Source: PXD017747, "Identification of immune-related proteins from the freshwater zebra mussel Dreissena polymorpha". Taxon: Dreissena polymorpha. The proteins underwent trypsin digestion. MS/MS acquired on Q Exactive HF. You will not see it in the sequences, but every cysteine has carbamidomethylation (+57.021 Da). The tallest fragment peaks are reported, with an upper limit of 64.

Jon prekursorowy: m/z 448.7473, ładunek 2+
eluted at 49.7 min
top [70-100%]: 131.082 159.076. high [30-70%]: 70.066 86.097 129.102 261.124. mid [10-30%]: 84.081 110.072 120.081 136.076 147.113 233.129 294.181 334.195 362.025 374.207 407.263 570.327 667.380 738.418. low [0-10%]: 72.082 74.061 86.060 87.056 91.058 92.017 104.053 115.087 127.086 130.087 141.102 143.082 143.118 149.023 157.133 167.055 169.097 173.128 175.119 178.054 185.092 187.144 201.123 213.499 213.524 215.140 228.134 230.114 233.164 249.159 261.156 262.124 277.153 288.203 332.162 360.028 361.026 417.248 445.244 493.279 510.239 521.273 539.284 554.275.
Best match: SAAPYLFK
How sure: 0.99
Elemental formula: C44H65N9O11; Calculated monoisotopic mass: 895.4804 Da; Share of listed intensity explained: 82%; Bond coverage: 6 of 7; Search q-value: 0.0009; Source protein: Dolichyl-diphosphooligosaccharide--protein glycosyltransferase 48 kDa subunit (DPMN_119533, A0A9D4GLX7); Stretches of unproven order: S1-A2
Fragment ions: 70.066 immonium P | 84.081 immonium K-NH3 | 86.097 immonium L/I | 115.087 AA-CO internal | 120.081 immonium F | 129.102 y1-H2O | 130.087 y1-NH3 | 131.082 a2 | 136.076 immonium Y | 141.102 AP-CO internal | 143.082 AA internal | 147.113 y1 | 159.076 b2 | 169.097 AP internal | 230.114 b3 | 233.129 PY-CO internal | 261.124 PY internal | 277.153 y2-NH3 | 294.181 y2 | 332.162 APY internal | 334.195 y5(2+) | 374.207 PYL internal | 407.263 y3 | 445.244 APYL internal | 521.273 PYLF internal | 570.327 y4 | 667.380 y5 | 738.418 y6